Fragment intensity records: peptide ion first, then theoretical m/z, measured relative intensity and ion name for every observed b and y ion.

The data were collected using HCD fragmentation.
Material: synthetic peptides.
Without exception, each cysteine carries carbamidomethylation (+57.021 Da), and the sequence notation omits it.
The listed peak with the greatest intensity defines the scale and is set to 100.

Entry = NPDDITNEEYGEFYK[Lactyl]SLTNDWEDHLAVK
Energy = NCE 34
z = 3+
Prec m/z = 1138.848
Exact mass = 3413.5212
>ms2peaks
147.113:40 y1
212.103:37 b2
317.218:25 y3
327.130:26 b3
442.157:100 b4
555.241:33 b5
567.361:46 y5
682.388:38 y6
997.510:49 y8
1028.417:24 b9
1112.531:51 y18++
1112.537:51 y9
1226.580:60 y10
1327.628:69 y11
1440.712:53 y12
1527.744:90 y13
1727.860:32 y14
END

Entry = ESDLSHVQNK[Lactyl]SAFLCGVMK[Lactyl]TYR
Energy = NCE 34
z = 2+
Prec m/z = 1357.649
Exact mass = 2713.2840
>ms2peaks
175.119:100 y1
338.182:6 y2
439.230:6 y3
669.284:14 b6
768.352:12 b7
926.476:9 y7
1010.454:5 b9
1346.660:4 y10
END

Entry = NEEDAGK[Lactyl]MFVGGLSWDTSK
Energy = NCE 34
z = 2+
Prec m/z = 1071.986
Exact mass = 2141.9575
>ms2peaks
147.113:38 y1
234.145:26 y2
244.093:76 b2
335.193:54 y3
373.135:32 b3
450.219:56 y4
488.162:25 b4
636.299:41 y5
723.331:63 y6
893.436:18 y8
950.443:100 y17++
950.458:100 y9
1049.526:31 y10
1196.595:44 y11
1327.635:29 y12
END

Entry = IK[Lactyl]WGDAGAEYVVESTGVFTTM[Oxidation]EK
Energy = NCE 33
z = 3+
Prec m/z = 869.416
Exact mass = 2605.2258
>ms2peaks
147.113:9 y1
212.099:2 y3++
276.155:10 y2
314.207:43 b2
400.701:6 b7++
423.191:22 y3
436.215:18 y7++
436.219:18 b8++
500.287:9 b3
500.740:19 b9++
524.238:23 y4
557.308:4 b4
582.272:16 b10++
625.286:29 y5
631.806:11 b11++
672.335:9 b5
681.340:4 b12++
743.372:11 b6
772.355:40 y6
800.394:26 b7
871.423:37 y7
871.431:37 b8
928.444:40 y8
1000.473:100 b9
1029.492:18 y9
1116.524:28 y10
1163.537:40 b10
1245.567:24 y11
1262.605:12 b11
1344.635:18 y12
1361.674:3 b12
1443.704:3 y13
END

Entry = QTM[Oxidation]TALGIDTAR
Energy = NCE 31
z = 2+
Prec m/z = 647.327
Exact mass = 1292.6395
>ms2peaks
175.119:58 y1
230.114:15 b2
246.156:2 y2
347.204:30 y3
377.149:7 b3
462.231:28 y4
478.197:2 b4
575.315:20 y5
583.298:3 y11++
632.336:100 y6
719.339:4 b7
745.420:63 y7
816.457:30 y8
917.505:32 y9
1064.541:9 y10
1165.588:2 y11
END